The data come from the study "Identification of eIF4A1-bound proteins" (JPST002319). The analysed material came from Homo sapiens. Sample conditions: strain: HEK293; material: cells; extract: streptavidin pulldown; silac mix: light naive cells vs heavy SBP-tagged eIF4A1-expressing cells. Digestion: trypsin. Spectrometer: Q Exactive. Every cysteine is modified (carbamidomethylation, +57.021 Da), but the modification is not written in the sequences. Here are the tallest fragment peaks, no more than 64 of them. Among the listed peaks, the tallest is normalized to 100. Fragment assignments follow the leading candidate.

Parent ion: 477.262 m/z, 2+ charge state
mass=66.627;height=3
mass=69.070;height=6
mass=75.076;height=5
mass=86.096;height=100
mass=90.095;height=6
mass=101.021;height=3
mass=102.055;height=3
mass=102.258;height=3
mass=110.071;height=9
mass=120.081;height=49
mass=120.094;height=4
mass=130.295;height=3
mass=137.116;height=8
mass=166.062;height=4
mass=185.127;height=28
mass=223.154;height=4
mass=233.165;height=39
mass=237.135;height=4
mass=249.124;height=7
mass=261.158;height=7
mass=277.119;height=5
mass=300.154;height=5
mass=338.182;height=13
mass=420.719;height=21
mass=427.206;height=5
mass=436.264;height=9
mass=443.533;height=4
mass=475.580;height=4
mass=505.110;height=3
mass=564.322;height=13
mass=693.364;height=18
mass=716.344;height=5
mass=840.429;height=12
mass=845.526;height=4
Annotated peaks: {"imm. L/I": 86.096, "imm. E": 102.055, "imm. F": 120.081, "y1+": 185.127, "a2+": 233.165, "int(FE-CO)": 249.124, "b2+": 261.158, "int(FE)": 277.119, "y2+": 300.154, "y5-H2O++": 338.182, "y6++": 420.719, "y3+": 436.264, "y4+": 564.322, "y5+": 693.364, "y6+": 840.429}
Possible sequences:
* IFEQK[Label:13C(6)15N(2)]DR[Label:13C(6)15N(4)]	confident
Modified residues: a heavy SILAC label on K5 and a heavy SILAC label on R7 | Formula: C29[13C]12H66N6[15N]6O13 | Intensity explained: 79% | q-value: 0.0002 | Species: Homo sapiens | Precursor neutral mass: 952.509 Da | Order not fixed by the main ion series: none